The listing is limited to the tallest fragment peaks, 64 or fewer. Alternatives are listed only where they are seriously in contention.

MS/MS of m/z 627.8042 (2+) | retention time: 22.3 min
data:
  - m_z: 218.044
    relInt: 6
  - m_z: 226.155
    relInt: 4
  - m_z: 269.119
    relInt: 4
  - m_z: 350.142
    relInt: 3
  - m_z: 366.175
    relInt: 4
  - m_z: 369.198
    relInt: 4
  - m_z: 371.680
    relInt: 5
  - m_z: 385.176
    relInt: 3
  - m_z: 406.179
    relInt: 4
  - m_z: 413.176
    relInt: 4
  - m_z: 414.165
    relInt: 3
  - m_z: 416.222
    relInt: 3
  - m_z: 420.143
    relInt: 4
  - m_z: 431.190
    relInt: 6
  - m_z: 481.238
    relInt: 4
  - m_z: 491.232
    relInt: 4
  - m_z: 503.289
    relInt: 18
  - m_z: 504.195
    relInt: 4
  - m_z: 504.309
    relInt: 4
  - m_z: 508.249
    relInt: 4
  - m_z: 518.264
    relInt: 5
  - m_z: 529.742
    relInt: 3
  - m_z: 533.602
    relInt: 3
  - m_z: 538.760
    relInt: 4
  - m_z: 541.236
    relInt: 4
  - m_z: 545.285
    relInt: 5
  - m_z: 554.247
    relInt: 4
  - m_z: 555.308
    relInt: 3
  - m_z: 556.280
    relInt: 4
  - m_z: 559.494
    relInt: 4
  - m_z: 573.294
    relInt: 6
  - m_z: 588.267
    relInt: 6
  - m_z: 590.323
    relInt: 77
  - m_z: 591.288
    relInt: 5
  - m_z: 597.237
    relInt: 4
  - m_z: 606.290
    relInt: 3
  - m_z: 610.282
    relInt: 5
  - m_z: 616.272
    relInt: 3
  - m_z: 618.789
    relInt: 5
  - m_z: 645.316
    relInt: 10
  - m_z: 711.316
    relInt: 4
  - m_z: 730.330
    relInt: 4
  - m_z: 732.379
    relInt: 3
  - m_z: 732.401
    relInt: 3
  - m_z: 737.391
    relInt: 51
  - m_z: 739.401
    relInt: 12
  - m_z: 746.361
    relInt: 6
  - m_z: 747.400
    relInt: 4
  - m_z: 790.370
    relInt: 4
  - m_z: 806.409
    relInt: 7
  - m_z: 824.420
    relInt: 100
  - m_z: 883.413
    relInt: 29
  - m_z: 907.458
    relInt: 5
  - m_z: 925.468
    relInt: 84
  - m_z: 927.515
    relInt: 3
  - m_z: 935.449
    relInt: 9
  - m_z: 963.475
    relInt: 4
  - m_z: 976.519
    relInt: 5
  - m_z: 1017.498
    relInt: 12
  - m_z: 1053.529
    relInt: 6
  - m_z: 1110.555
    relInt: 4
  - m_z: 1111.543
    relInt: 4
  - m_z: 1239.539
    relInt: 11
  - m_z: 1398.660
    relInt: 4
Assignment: GSGQTSFSSQIR [0.99]
Modified residues: none; Chemical formula: C51H83N17O20; Theoretical neutral mass: 1253.6000 Da; Explained intensity: 60%; Cleavages seen: 7 of 11; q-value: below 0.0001; Protein match: Alpha-2-macroglobulin-like (LOC116038854, A0A8C9Y2E2); Neutral mass: 1253.594 Da
Peak annotations:
y6++ 369.198
b5-H2O 413.176
b5-NH3 414.165
b5 431.190
y4 503.289
y9-H2O++ 518.264
y5-NH3 573.294
y5 590.323
y6 737.391
y7-H2O 806.409
y7 824.420
y8-H2O 907.458
y8 925.468
y9 1053.529
y10 1110.555

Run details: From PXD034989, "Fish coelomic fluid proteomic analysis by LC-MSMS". Protein digestion was performed with trypsin. The spectra were recorded on timsTOF Pro.